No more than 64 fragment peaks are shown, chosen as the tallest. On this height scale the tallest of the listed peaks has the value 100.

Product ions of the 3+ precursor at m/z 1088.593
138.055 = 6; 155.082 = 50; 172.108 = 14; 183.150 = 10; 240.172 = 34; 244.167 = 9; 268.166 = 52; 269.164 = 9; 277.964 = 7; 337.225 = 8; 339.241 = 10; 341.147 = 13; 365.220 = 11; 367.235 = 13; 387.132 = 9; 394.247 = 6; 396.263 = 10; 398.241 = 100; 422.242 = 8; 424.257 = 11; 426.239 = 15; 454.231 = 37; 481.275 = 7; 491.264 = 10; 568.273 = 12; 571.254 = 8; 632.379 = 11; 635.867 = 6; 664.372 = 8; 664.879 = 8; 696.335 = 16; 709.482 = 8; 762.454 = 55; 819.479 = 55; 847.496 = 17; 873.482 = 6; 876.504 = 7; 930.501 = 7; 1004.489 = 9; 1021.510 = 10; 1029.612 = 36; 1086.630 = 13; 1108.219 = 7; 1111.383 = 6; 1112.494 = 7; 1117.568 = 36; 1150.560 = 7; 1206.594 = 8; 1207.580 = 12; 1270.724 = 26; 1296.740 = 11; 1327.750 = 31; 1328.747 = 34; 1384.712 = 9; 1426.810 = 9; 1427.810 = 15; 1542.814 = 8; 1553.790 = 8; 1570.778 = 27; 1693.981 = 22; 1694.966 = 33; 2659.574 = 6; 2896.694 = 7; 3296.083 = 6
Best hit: GEPGIPGDQGLQGPPGIPGIVGPSGPIGPPGIPGPK - strong, 90%
Calculated monoisotopic mass: 3262.7350 Da | Bonds covered: 15 of 35 | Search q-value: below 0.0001 | From protein: Collagen alpha-1(VIII) chain (Col8a1, Q00780) | Protein's organism: Mus musculus | Neutral mass: 3262.757 Da | Order taken from the database: G1-G4, P6-G7, D8-L11, Q12-G13, P14-I17, P18-I20, P23-S24, P26-I27, P29-I32, P33-G34, P35-K36
Identified fragments: 398.241 y4 | 762.454 y8 | 819.479 y9 | 268.166 int PGI | 155.082 int PG | 454.231 b5 | 1029.612 y11 | 1328.747 y29++ | 1327.750 y15 | 1570.778 b17 | 1270.724 y14 | 1693.981 y19 | 847.496 y19++ | 426.239 a5 | 1427.810 y16 M+1 | 1086.630 y12 | 341.147 b4 | 367.235 int PGIV | 568.273 int PGDQGL | 365.220 int PGIP | 424.257 int PGIVG | 1021.510 b11 | 1426.810 y16 | 244.167 y2 | 422.242 int PGIPG | 664.879 y15++ M+1 | 664.372 y15++ | 1553.790 b17-NH3 | 1206.594 b13 | 635.867 y14++

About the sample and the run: The material is from Mus musculus. The protein sample was treated with trypsin for digestion. Mass spectrometer: Q Exactive. Fragmentation method: HCD.